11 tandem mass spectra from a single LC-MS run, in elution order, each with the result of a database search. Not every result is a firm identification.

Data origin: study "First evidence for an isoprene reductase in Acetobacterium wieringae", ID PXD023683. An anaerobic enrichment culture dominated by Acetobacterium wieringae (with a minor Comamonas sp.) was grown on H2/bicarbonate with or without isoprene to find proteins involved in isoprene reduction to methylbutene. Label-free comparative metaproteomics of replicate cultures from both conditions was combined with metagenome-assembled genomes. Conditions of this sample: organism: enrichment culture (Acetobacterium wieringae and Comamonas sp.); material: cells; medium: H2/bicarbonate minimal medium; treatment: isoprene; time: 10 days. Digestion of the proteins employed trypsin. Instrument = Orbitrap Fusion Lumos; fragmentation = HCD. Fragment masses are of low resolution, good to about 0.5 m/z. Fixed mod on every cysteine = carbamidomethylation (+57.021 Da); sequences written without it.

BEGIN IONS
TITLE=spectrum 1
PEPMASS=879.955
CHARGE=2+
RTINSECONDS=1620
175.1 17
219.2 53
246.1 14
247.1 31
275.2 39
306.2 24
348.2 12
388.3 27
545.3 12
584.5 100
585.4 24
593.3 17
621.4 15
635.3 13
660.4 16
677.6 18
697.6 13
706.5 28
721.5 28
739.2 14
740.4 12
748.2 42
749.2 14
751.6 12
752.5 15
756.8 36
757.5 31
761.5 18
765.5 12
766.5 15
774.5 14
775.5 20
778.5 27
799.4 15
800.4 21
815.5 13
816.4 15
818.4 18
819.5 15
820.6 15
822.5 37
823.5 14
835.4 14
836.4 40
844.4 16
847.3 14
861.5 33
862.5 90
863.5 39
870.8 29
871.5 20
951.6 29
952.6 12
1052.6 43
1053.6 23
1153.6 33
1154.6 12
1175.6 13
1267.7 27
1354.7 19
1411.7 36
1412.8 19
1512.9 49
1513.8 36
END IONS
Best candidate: FVTGSNTTETHPVIGAK
Probability correct: 0.99
Elemental formula: C77H123N21O26
Matched peaks:
* 219.2 = a2
* 247.1 = b2
* 275.2 = y3
* 348.2 = b3
* 388.3 = y4
* 584.5 = y6
* 585.4 = y6 M+1
* 697.6 = y14-H2O++
* 706.5 = y14++
* 721.5 = y7
* 756.8 = y15++
* 822.5 = y8
* 823.5 = y8 M+1
* 870.8 = p-H2O++
* 951.6 = y9
* 952.6 = y9 M+1
* 1052.6 = y10
* 1053.6 = y10 M+1
* 1153.6 = y11
* 1154.6 = y11 M+1
* 1175.6 = b11
* 1267.7 = y12
* 1354.7 = y13 or b13-NH3
* 1411.7 = y14
* 1412.8 = y14 M+1
* 1512.9 = y15
* 1513.8 = y15 M+1

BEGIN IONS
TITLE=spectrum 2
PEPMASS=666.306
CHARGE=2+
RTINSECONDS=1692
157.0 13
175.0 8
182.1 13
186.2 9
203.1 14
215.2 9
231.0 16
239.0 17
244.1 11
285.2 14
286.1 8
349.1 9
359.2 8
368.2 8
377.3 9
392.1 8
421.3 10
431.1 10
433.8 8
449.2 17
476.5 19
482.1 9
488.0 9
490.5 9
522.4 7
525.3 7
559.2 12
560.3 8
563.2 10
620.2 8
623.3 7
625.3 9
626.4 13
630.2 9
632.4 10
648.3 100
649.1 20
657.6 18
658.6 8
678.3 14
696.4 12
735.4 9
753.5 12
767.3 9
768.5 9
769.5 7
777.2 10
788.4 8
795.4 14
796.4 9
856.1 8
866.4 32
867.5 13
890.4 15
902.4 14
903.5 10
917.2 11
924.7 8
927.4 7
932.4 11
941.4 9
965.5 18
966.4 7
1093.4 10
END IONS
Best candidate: TECPAHVAVQGY
Probability correct: 0.99
Elemental formula: C57H86N16O19S
Matched peaks:
* 182.1 = y1
* 203.1 = a2
* 231.0 = b2
* 239.0 = y2
* 349.1 = y3-H2O
* 433.8 = b8++
* 449.2 = y4-NH3
* 488.0 = b4
* 559.2 = b5
* 657.6 = p-H2O++
* 678.3 = b6-H2O
* 696.4 = b6
* 795.4 = b7
* 866.4 = b8
* 867.5 = b8 M+1
* 924.7 = y9-NH3
* 941.4 = y9
* 965.5 = b9
* 966.4 = b9 M+1
* 1093.4 = b10

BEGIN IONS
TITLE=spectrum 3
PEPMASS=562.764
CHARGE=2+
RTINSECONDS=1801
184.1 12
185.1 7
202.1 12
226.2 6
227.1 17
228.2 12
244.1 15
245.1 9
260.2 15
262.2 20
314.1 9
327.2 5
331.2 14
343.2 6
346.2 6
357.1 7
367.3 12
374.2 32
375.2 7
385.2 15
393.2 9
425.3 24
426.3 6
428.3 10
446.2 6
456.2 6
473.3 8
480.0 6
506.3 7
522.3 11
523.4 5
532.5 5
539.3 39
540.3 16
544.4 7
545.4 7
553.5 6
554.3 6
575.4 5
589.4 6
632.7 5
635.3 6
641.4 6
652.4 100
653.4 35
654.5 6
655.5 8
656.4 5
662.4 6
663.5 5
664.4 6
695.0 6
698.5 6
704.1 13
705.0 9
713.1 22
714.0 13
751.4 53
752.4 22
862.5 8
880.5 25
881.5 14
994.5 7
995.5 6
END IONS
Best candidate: (+43.01)-SNEVLNYDK
Probability correct: 0.80
Alternatives: something else, 0.20
Matched peaks:
* 227.1 = b2-H2O
* 244.1 = y2-H2O
* 262.2 = y2
* 346.2 = a3
* 357.1 = b3-NH3
* 367.3 = y6-H2O++
* 374.2 = b3
* 375.2 = b3 M+1
* 425.3 = y3
* 426.3 = y3 M+1
* 456.2 = b4-NH3
* 473.3 = b4
* 522.3 = y4-NH3
* 539.3 = y4
* 540.3 = y4 M+1
* 635.3 = y5-NH3
* 652.4 = y5
* 653.4 = y5 M+1
* 751.4 = y6
* 752.4 = y6 M+1
* 862.5 = y7-H2O
* 880.5 = y7
* 881.5 = y7 M+1
* 994.5 = y8
* 995.5 = y8 M+1

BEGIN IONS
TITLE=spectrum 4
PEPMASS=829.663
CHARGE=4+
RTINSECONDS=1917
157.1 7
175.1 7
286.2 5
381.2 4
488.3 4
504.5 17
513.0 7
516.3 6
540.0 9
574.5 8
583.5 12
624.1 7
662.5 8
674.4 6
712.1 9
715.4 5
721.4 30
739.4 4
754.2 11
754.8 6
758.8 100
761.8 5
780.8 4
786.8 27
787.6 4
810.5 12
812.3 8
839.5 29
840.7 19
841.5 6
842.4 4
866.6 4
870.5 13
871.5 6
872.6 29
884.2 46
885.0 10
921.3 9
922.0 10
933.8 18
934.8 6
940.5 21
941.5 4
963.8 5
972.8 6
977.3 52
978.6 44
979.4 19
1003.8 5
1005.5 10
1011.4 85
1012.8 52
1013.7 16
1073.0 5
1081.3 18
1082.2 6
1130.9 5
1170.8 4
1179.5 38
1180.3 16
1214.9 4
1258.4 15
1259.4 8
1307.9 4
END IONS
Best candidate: no confident match

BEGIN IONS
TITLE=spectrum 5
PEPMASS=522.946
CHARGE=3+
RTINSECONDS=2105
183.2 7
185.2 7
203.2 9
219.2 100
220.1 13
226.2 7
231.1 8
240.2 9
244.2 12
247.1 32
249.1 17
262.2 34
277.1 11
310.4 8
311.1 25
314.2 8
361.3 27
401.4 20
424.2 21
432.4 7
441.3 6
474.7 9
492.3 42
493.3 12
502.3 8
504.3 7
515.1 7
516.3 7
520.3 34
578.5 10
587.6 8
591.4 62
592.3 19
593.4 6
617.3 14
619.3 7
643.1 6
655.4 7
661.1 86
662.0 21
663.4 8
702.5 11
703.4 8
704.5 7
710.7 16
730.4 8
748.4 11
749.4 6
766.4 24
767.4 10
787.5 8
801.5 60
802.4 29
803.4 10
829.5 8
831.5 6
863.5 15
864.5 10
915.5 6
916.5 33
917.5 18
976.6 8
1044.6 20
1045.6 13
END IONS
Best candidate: FVFEKDPIVMVDK
Probability correct: 0.99
Elemental formula: C74H115N15O20S
Matched peaks:
* 219.2 = a2
* 244.2 = y2-H2O
* 247.1 = b2
* 262.2 = y2
* 361.3 = y3
* 401.4 = y7++
* 432.4 = b7++
* 492.3 = y4
* 493.3 = y4 M+1
* 578.5 = y10-H2O++
* 587.6 = y10++
* 591.4 = y5
* 592.3 = y5 M+1
* 661.1 = y11++
* 710.7 = y12++
* 748.4 = b6-H2O
* 766.4 = b6
* 767.4 = b6 M+1
* 801.5 = y7
* 802.4 = y7 M+1
* 863.5 = b7
* 864.5 = b7 M+1
* 916.5 = y8
* 917.5 = y8 M+1
* 976.6 = b8
* 1044.6 = y9
* 1045.6 = y9 M+1

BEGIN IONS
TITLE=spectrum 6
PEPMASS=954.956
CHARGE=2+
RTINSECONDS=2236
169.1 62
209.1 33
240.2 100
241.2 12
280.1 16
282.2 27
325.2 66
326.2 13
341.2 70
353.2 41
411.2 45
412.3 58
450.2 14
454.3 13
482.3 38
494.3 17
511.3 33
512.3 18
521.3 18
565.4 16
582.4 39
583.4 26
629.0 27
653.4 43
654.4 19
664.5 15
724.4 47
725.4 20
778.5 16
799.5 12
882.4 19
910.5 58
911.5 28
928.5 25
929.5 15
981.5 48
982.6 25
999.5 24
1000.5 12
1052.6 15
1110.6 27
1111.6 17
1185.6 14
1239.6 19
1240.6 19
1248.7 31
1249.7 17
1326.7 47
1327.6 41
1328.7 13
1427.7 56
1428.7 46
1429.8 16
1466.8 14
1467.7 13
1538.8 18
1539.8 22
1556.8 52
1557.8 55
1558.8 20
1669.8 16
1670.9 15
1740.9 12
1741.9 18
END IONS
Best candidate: APAIETSEEAWAAAVAHAN
Probability correct: 0.99
Elemental formula: C83H125N23O29
Matched peaks:
* 169.1 = b2
* 240.2 = b3
* 325.2 = a4
* 341.2 = y3
* 353.2 = b4
* 412.3 = y4
* 454.3 = a5
* 482.3 = b5
* 494.3 = y5-NH3
* 511.3 = y5
* 565.4 = b6-H2O or y6-NH3
* 582.4 = y6
* 583.4 = b6
* 653.4 = y7
* 654.4 = y7 M+1
* 724.4 = y8
* 725.4 = y8 M+1
* 799.5 = b8
* 910.5 = y9
* 911.5 = y9 M+1
* 928.5 = b9
* 929.5 = b9 M+1
* 981.5 = y10
* 982.6 = y10 M+1
* 999.5 = b10
* 1000.5 = b10 M+1
* 1110.6 = y11
* 1111.6 = y11 M+1
* 1185.6 = b11
* 1239.6 = y12
* 1326.7 = y13
* 1427.7 = y14
* 1428.7 = y14 M+1
* 1538.8 = y15-H2O
* 1539.8 = y15-NH3
* 1556.8 = y15
* 1557.8 = y15 M+1
* 1669.8 = y16
* 1670.9 = y16 M+1
* 1740.9 = y17

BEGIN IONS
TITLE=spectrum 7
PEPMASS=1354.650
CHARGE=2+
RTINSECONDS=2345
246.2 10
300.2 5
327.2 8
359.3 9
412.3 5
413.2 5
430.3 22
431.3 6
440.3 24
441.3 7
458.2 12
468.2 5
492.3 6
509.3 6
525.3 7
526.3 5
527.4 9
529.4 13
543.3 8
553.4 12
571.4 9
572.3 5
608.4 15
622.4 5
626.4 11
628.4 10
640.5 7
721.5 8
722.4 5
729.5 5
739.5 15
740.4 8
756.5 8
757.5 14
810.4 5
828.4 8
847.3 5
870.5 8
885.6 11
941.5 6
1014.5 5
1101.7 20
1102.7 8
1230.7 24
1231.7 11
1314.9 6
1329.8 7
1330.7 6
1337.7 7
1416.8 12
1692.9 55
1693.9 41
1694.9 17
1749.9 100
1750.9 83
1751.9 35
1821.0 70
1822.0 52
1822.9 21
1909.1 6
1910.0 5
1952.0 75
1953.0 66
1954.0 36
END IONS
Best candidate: IGEGTISVM(+15.99)AGPCSVESEEQVVAIAR with an M+3 precursor
Probability correct: 0.85
Alternatives: something else, 0.15
Elemental formula: C112H189N31O42S2
Matched peaks:
* 246.2 = y2
* 300.2 = b3
* 359.3 = y3
* 412.3 = y4-H2O
* 413.2 = y4-NH3
* 430.3 = y4
* 431.3 = y4 M+1
* 440.3 = b5-H2O
* 458.2 = b5
* 529.4 = y5
* 543.3 = a6
* 553.4 = b6-H2O
* 571.4 = b6
* 628.4 = y6
* 640.5 = b7-H2O
* 729.5 = a8
* 739.5 = b8-H2O or y7-NH3
* 756.5 = y7
* 757.5 = b8
* 828.4 = y15-H2O++
* 885.6 = y8
* 1101.7 = y10
* 1102.7 = y10 M+1
* 1230.7 = y11
* 1231.7 = y11 M+1
* 1329.8 = y12
* 1330.7 = y12 M+1
* 1416.8 = y13
* 1821.0 = b18
* 1822.0 = b18 M+1

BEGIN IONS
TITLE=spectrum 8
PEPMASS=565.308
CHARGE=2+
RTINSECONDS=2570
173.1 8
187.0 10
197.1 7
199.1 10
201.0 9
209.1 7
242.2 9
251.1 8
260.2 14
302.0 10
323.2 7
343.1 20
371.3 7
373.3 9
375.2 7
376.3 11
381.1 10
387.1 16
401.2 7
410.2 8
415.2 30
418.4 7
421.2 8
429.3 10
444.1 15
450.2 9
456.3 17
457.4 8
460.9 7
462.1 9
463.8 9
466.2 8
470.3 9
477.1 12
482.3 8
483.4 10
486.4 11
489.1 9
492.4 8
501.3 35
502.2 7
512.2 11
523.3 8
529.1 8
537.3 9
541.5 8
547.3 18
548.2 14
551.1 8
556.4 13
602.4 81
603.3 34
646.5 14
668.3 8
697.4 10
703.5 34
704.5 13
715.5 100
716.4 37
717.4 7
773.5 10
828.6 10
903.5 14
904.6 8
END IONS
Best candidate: Q(+0.98)GDLLIGDGLK
Probability correct: 0.95
Elemental formula: C49H84N12O18
Matched peaks:
* 187.0 = b2
* 242.2 = y2-H2O
* 260.2 = y2
* 302.0 = y6++ or b3
* 387.1 = a4
* 415.2 = b4
* 501.3 = y10++
* 556.4 = p-H2O++
* 602.4 = y6
* 603.3 = y6 M+1
* 715.5 = y7
* 716.4 = y7 M+1
* 828.6 = y8

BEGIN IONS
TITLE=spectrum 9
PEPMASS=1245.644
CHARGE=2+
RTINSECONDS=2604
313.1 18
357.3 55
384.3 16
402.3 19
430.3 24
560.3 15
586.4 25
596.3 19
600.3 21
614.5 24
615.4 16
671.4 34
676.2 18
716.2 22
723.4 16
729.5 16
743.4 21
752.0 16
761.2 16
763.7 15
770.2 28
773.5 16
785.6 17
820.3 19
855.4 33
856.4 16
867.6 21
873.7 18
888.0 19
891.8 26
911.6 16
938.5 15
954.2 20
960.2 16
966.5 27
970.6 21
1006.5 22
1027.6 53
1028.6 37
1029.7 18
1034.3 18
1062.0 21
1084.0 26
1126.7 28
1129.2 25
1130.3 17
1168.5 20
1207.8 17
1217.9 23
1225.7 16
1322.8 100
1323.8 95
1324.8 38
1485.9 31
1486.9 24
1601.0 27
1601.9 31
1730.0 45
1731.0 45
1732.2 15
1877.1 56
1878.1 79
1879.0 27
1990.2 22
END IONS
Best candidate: AGN(+0.98)SVALFEDYPVVGDAIASGVPLK
Probability correct: 0.95
Elemental formula: C113H176N26O37
Matched peaks:
* 313.1 = b4-H2O
* 357.3 = y3
* 402.3 = a5
* 430.3 = b5
* 586.4 = a7
* 596.3 = b7-H2O
* 600.3 = y6
* 614.5 = b7
* 671.4 = y7
* 743.4 = b8-H2O
* 855.4 = y9
* 856.4 = y9 M+1
* 970.6 = y10
* 1027.6 = y11
* 1028.6 = y11 M+1
* 1126.7 = y12
* 1168.5 = b11
* 1207.8 = y13-H2O
* 1225.7 = y13
* 1322.8 = y14
* 1323.8 = y14 M+1
* 1485.9 = y15
* 1486.9 = y15 M+1
* 1601.0 = y16
* 1601.9 = y16 M+1
* 1730.0 = y17
* 1731.0 = y17 M+1
* 1877.1 = y18
* 1878.1 = y18 M+1
* 1990.2 = y19

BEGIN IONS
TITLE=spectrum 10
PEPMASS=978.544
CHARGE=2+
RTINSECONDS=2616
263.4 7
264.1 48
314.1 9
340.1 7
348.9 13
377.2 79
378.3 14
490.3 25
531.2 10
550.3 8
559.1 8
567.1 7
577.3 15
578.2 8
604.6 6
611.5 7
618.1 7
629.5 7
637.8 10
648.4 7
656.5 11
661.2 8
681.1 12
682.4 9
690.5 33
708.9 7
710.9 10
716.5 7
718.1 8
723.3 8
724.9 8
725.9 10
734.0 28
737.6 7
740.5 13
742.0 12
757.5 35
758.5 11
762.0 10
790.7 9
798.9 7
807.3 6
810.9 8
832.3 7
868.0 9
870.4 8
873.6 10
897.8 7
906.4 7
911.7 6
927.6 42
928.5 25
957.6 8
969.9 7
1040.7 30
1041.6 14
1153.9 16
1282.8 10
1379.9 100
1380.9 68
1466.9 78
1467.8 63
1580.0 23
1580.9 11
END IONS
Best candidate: (+43.01)-GYLISPEILGLPEKLDR
Probability correct: 0.90
Elemental formula: C89H146N22O27
Matched peaks:
* 264.1 = b2
* 377.2 = b3
* 378.3 = b3 M+1
* 490.3 = b4
* 577.3 = b5
* 656.5 = b6-H2O
* 690.5 = y12++
* 724.9 = y13-H2O++
* 734.0 = y13++
* 740.5 = y6-NH3
* 757.5 = y6
* 758.5 = y6 M+1
* 790.7 = y14++
* 870.4 = y7
* 927.6 = y8
* 928.5 = y8 M+1
* 1040.7 = y9
* 1041.6 = y9 M+1
* 1153.9 = y10
* 1282.8 = y11
* 1379.9 = y12
* 1380.9 = y12 M+1
* 1466.9 = y13
* 1467.8 = y13 M+1
* 1580.0 = y14
* 1580.9 = y14 M+1

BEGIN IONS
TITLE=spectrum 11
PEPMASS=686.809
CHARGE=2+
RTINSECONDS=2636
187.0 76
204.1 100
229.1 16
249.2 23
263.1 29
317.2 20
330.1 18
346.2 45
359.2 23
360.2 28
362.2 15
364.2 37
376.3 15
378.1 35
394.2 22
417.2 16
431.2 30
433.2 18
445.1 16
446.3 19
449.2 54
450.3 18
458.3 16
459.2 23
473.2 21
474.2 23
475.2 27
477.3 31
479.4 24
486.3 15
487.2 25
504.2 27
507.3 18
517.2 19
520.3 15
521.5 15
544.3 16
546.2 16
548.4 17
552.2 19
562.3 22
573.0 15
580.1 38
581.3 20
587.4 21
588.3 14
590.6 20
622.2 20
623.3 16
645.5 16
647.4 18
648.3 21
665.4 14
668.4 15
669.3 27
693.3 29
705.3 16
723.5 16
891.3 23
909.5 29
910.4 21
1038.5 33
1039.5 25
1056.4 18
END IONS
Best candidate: ADFDMLDTFIAN
Probability correct: 0.99
Elemental formula: C61H89N13O21S
Matched peaks:
* 187.0 = b2
* 204.1 = y2
* 317.2 = y3
* 431.2 = b4-H2O
* 449.2 = b4
* 450.3 = b4 M+1
* 552.2 = a5
* 580.1 = b5
* 693.3 = b6
* 891.3 = b8-H2O
* 909.5 = b8
* 910.4 = b8 M+1
* 1038.5 = b9-H2O
* 1039.5 = y9
* 1056.4 = b9